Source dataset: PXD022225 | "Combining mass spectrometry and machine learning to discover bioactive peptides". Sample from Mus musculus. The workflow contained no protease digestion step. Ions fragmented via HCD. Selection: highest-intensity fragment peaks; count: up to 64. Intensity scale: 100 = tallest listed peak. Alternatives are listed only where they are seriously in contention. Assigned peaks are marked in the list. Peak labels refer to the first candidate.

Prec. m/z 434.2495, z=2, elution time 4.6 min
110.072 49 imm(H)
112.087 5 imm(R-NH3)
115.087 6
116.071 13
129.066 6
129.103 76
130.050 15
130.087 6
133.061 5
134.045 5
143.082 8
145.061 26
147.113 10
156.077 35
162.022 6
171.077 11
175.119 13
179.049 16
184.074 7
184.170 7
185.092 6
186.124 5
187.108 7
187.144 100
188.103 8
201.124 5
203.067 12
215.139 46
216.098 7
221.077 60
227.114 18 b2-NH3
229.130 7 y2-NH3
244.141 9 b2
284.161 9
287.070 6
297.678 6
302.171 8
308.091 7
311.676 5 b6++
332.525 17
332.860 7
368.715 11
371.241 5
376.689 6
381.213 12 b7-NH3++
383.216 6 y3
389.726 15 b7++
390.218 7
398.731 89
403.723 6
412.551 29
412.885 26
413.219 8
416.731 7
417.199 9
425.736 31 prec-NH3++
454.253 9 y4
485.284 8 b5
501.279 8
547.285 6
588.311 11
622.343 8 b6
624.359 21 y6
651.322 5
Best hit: SRGLAHRA
Posterior probability: 0.98
Mods: none
Molecular formula: C35H62N16O10
Monoisotopic mass: 866.4835 Da
Precursor error: +1.1 ppm
Matched intensity: 20%
Source protein: Isocitrate dehydrogenase [NADP] cytoplasmic (Idh1, O88844)
Position in protein: 337-344
Measured neutral mass: 866.484 Da
Order not fixed by the main ion series: S1-R2, G3-L4